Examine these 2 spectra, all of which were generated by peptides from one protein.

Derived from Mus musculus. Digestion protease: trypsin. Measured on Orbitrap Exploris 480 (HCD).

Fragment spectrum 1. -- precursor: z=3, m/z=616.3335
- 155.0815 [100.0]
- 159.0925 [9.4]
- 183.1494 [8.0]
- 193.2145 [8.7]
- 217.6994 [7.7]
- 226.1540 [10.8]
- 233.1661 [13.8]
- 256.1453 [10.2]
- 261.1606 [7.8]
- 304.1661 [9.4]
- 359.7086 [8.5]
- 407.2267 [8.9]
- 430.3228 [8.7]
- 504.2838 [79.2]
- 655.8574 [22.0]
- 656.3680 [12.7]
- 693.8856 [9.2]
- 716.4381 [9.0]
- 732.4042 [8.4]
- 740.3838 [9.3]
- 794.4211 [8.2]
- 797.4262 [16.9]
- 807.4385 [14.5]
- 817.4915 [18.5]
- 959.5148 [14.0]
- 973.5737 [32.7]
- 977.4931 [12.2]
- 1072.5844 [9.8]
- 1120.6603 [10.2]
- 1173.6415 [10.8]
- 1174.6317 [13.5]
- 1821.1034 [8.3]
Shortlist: {"GPVPWHTINLDLPPYK": 0.99}
Fragment ions: b2 155.0815; y4 504.2838; y11 2+ 655.8574; y13 2+ 797.4262; y8 959.5148; a3 226.1540; y10 1173.6415; y9 1072.5844; Imm-W 159.0925; y12-NH3 2+ 740.3838; y3 407.2267; y6 732.4042

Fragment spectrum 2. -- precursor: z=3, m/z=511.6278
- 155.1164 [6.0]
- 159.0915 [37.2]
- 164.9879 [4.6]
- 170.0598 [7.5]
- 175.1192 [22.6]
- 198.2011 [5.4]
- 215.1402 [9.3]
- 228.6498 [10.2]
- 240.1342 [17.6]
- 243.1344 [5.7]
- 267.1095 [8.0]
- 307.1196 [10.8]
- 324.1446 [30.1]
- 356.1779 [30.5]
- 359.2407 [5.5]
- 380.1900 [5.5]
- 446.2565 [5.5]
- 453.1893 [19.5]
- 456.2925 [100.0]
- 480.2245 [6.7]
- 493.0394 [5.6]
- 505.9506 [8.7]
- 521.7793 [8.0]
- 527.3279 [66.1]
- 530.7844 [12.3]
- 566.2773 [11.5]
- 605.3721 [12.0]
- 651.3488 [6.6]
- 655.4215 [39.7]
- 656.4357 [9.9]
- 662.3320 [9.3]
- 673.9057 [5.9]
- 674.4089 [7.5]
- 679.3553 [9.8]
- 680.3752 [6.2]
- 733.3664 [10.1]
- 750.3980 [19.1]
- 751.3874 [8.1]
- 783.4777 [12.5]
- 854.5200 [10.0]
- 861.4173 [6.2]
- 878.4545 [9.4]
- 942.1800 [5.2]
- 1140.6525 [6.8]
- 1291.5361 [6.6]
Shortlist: {"WHELLAQKAPALR": 0.99}
Fragment ions: y4 456.2925; y5 527.3279; y6 655.4215; Imm-W 159.0915; b2 324.1446; y1 175.1192; b3 453.1893; b6 750.3980; internal APA 240.1342; y7 783.4777; b9-NH3 2+ 530.7844; y11 2+ 605.3721; b4 566.2773; y4 2+ 228.6498; y8 854.5200; b5 679.3553; b7 878.4545; internal EL-CO 215.1402; precursor-NH3 3+ 505.9506; internal HE 267.1095; y12 2+ isotope 674.4089; b7-NH3 861.4173; y12 2+ 673.9057; internal EL 243.1344; internal HEL 380.1900; y3 359.2407

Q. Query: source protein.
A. Acid ceramidase (Asah1, Q9WV54).

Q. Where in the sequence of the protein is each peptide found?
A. GPVPWHTINLDLPPYK (44-59), WHELLAQKAPALR (61-73).

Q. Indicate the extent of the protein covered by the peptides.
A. The covered part amounts to 29 of 394 residues (7%).